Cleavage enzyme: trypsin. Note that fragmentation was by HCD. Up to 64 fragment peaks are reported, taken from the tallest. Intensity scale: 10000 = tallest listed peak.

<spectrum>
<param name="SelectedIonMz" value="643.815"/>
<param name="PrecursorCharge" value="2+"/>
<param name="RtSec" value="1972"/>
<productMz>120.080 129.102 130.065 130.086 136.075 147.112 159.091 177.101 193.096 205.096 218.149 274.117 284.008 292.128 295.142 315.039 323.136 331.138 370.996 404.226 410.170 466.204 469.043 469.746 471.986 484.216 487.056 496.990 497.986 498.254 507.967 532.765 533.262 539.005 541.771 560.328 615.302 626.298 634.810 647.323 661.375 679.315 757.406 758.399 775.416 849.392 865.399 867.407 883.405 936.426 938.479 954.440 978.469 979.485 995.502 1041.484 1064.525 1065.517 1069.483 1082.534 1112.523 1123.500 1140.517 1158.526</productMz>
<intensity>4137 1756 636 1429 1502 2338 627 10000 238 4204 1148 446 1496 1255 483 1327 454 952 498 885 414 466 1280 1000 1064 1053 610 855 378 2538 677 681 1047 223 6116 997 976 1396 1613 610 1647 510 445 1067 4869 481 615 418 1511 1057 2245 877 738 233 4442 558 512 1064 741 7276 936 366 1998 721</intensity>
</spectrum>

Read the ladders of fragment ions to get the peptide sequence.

The precursor sits at m/z 643.815 with charge 2+, so the neutral mass is 1285.615 Da.

y ions in order from the C-terminus, measured from water plus a proton (19.018):
y1 147.112: +128.094 = K
y2 218.149: +71.037 = A
y3 404.226: +186.077 = W
y4 560.328: +156.102 = R
y5 661.375: +101.047 = T
y6 775.416: +114.041 = N
y7 938.479: +163.063 = Y
y8 995.502: +57.023 = G
y9 1082.534: +87.032 = S
The gap from the last y ion to the whole peptide (MH+) is 204.09, which corresponds to a gap consistent with F + G

Beginning at a proton (1.007), read the b ions from the N-terminus:
b2 205.096: +204.089 = a gap consistent with F + G
b3 292.128: +87.032 = S
b? 883.405: +591.277 = a gap (residues unknown)
b? 1069.483: +186.078 = W
b? 1140.517: +71.034 = A
From: last b ion; to: whole peptide (MH+ - H2O); difference: 128.10 = K

The steps fix [gap 204.089]SGYNTRWAK, where a mass stands for residues that they leave open.

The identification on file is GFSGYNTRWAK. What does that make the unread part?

- GF: calculated 204.090, observed 204.089
Calculated mass 1285.620 Da; observed 1285.615 Da.

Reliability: confident
Annotation:
147.112  y(1) +K
218.149  y(2) +A
404.226  y(3) +W
560.328  y(4) +R
661.375  y(5) +T
775.416  y(6) +N
938.479  y(7) +Y
469.746  y(7)²⁺
995.502  y(8) +G
498.254  y(8)²⁺
1082.534  y(9) +S
541.771  y(9)²⁺
615.302  y(10)²⁺ +F
205.096  b(2) +GF
292.128  b(3) +S
883.405  b(8)
1069.483  b(9) +W
1140.517  b(10) +A
129.102  y(1)-H2O
130.086  y(1)-NH3
757.406  y(6)-H2O
978.469  y(8)-NH3
1064.525  y(9)-H2O
1065.517  y(9)-NH3
532.765  y(9)-H2O²⁺
533.262  y(9)-NH3²⁺
274.117  b(3)-H2O
331.138  b(4)-H2O
865.399  b(8)-H2O
1123.500  b(10)-NH3
177.101  a(2)
1041.484  a(9)
1112.523  a(10)
634.810  precursor-H2O²⁺
120.080  F immonium
136.075  Y immonium
159.091  W immonium